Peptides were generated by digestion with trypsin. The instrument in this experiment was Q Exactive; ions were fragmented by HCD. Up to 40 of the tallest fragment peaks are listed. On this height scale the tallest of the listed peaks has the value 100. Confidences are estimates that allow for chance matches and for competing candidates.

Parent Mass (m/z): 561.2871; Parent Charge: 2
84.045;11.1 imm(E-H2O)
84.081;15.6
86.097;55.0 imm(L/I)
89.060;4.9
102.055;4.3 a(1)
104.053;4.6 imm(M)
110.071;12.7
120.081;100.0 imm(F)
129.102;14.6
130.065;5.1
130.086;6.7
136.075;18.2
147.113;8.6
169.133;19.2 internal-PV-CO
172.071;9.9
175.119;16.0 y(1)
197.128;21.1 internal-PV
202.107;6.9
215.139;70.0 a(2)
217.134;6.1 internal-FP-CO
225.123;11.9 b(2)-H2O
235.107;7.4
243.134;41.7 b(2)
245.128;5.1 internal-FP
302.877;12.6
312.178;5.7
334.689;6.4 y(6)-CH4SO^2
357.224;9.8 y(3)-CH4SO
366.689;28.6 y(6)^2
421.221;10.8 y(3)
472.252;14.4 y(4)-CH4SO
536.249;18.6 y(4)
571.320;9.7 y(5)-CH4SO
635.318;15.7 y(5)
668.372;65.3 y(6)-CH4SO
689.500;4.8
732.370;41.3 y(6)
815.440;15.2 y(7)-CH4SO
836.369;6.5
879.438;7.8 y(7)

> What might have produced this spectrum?
ELFPVDVM[Oxidation]R 0.99

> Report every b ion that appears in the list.
b2.